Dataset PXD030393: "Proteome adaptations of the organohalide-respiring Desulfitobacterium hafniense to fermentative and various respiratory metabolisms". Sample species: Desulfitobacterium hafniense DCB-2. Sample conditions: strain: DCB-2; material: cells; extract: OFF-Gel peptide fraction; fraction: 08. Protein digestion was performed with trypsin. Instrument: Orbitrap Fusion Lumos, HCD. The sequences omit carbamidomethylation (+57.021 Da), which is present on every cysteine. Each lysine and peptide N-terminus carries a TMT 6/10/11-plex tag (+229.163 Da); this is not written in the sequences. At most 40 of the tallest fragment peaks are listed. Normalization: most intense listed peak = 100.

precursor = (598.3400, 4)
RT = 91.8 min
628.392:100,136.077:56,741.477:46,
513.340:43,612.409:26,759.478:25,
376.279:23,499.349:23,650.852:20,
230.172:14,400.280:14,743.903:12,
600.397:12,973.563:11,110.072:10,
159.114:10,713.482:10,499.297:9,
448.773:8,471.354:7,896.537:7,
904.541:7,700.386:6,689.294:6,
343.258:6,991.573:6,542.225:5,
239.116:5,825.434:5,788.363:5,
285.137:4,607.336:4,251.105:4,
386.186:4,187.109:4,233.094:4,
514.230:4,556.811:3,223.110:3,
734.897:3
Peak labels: 376.279 (y1 +K); 513.340 (y2 +H); 612.409 (y3 +V); 759.478 (y4 +F); 896.537 (y5 +H); 448.773 (y5²⁺); 499.297 (y6²⁺ +T); 556.811 (y7²⁺ +D); 607.336 (y8²⁺ +T); 650.852 (y9²⁺ +S); 700.386 (y10²⁺ +V); 743.903 (y11²⁺ +S); 825.434 (y12²⁺ +Y); 343.258 (b1 +I); 400.280 (b2 +G); 499.349 (b3 +V); 628.392 (b4 +E); 741.477 (b5 +I); 904.541 (b6 +Y); 991.573 (b7 +S); 734.897 (y11-H2O²⁺); 973.563 (b7-H2O); 471.354 (a3); 600.397 (a4); 713.482 (a5); 159.114 (int(SV-CO)); 187.109 (int(SV)); 223.110 (int(YS-CO)); 233.094 (int(YS-H2O)); 239.116 (int(TH)); 251.105 (int(YS)); 285.137 (int(HF)); 386.186 (int(THF)); 110.072 (immonium H); 136.077 (immonium Y); 230.172 (intact tag)
Best candidate: IGVEIYSVSTDTHFVHK
Certainty: confident, 99%
Other candidates: -
Formula: C104[13C]8H174N24[15N]2O31
Calculated monoisotopic mass: 2389.3047 Da
Share of listed intensity explained: 97%
Bonds covered: 16 of 16
Source protein: Alkyl hydroperoxide reductase C (Dhaf_0476, B8FTZ4)
Position in protein: 64-80
Neutral mass: 2389.331 Da
Residues whose order the peaks leave open: none